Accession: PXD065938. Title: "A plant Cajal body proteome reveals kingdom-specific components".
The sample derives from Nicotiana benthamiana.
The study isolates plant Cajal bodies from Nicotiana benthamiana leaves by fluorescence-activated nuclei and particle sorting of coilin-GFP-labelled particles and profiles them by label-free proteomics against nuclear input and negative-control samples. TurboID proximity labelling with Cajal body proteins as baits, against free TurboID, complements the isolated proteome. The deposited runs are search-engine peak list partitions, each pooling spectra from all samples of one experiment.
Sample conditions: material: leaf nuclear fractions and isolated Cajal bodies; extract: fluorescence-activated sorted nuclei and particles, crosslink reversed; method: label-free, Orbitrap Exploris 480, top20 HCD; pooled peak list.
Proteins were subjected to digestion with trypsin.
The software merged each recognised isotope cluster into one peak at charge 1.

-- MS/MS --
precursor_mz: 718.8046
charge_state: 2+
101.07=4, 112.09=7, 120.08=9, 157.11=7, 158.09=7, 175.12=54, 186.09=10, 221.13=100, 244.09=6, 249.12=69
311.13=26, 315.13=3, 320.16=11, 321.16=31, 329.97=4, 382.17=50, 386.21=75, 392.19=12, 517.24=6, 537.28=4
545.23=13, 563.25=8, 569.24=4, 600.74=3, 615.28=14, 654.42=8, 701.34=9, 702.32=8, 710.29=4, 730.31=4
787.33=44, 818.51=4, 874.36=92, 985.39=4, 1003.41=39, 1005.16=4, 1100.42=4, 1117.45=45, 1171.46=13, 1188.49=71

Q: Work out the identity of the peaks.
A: 175.12 [y1]; 386.21 [y3]; 615.28 [y5]; 730.31 [y6]; 787.33 [y7]; 874.36 [y8]; 1003.41 [y9]; 1117.45 [y10]; 1188.49 [y11]; 249.12 [b2]; 320.16 [b3]; 563.25 [b5]; 157.11 [y1-H2O]; 158.09 [y1-NH3]; 985.39 [y9-H2O]; 1100.42 [y10-NH3]; 1171.46 [y11-NH3]; 545.23 [b5-H2O]; 221.13 [a2]; 710.29 [parent-NH3++]; 186.09 [internal-AN]; 244.09 [internal-NE]; 315.13 [internal-ANE]; 112.09 [R-NH3 immonium]; 120.08 [F immonium]

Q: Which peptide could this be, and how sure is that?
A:
1. TFANESGDNDPNR (99%)

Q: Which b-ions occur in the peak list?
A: b2, b3 and b5.